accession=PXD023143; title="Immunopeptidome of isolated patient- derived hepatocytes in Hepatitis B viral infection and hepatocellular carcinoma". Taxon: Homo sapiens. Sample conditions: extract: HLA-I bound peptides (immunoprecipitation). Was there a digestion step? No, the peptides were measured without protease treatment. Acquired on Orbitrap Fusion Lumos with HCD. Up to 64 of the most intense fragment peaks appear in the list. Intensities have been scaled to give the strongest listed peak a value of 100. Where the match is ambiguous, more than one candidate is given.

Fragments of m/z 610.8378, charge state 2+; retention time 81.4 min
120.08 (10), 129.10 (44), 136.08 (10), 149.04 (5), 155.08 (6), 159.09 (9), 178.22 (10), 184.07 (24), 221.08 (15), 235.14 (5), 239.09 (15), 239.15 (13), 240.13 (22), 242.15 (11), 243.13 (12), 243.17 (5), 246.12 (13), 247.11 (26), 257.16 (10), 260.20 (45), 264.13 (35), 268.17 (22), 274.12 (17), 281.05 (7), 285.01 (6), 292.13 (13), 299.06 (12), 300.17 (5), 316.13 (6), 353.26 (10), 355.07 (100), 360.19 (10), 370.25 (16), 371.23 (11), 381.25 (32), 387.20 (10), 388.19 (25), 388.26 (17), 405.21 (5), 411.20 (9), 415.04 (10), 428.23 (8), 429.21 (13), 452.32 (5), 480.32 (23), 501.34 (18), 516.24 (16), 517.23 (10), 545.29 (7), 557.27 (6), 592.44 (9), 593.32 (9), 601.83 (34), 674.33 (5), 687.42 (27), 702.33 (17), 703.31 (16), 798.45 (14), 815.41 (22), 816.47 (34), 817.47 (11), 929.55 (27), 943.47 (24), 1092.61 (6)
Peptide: QYIEWLQKL
Posterior probability: 0.99
Modifications: none
Elemental formula: C59H89N13O15
Precursor mass error: +0.8 ppm
Measured neutral mass: 1219.661 Da
Order taken from the database: none
Fragment matches: 260.20 (y2+); 264.13 (a2+); 601.83 (precursor-H2O++); 929.55 (y7+); 687.42 (y5+); 388.19 (b3-NH3+); 943.47 (b7-H2O+); 815.41 (b6-H2O+); 501.34 (y4+); 388.26 (y3+); 274.12 (b2-H2O+); 702.33 (b5-H2O+); 703.31 (b5-NH3+); 370.25 (y3-H2O+); 516.24 (b4-H2O+); 798.45 (y6-H2O+); 429.21 (internal IEW); 292.13 (b2+); 243.13 (internal IE); 371.23 (y3-NH3+); 242.15 (internal LQ); 257.16 (internal QK); 387.20 (b3-H2O+); 517.23 (b4-NH3+); 136.08 (imm Y); 159.09 (imm W); 411.20 (internal IEW-H2O); 428.23 (internal WLQ); 545.29 (b8++); 316.13 (internal EW); 1092.61 (y8+); 557.27 (internal EWLQ); 300.17 (internal WL); 405.21 (b3+); 243.17 (y2-NH3+)